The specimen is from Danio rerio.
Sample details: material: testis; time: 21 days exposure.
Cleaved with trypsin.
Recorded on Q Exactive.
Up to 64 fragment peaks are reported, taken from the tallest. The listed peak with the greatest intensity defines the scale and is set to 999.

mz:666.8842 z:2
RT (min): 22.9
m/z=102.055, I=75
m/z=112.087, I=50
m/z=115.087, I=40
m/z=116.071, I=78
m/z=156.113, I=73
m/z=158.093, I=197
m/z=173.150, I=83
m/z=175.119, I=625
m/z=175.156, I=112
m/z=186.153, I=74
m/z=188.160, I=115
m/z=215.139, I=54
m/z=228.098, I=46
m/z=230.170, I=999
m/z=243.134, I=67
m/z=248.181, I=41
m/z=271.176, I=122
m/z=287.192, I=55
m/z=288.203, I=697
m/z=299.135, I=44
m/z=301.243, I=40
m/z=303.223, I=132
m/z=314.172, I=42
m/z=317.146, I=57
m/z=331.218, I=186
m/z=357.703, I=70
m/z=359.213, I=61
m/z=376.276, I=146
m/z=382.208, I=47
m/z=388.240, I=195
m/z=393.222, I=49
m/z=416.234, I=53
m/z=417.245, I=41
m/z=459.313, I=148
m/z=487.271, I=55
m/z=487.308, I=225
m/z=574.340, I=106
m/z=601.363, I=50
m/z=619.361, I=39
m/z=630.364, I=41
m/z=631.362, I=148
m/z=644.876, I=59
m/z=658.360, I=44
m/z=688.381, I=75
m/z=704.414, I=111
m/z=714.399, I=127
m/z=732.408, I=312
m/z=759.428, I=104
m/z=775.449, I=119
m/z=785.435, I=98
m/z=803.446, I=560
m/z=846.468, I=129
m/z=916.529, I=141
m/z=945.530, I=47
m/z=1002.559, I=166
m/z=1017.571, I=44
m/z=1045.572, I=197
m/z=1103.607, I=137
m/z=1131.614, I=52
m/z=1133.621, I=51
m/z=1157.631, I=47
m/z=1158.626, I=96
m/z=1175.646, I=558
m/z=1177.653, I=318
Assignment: [TMT6plex]-TGVSGTAIELR (confidence 0.99)
Mods: a TMT 6/10/11-plex tag on the N-terminus
Theoretical neutral mass: 1331.7612 Da
Precursor mass error: -5.5 ppm
Intensity explained: 70%
Cleavages seen: 10 of 10
Protein's organism: Danio rerio
Precursor neutral mass: 1331.754 Da
Ions assigned:
102.055,imm. E
112.087,imm. R-NH3
158.093,y1-NH3
175.119,y1
215.139,IE-CO internal
230.170,intact tag
243.134,IE internal
271.176,y2-NH3
288.203,y2
303.223,a1
314.172,AIE internal
317.146,SGTA internal
331.218,b1
388.240,b2
417.245,y3
459.313,a3
487.308,b3
574.340,b4
601.363,y5
631.362,b5
704.414,a6
714.399,b6-H2O
732.408,b6
759.428,y7
775.449,a7
785.435,b7-H2O
803.446,b7
846.468,y8
916.529,b8
945.530,y9
1002.559,y10
1017.571,a9
1045.572,b9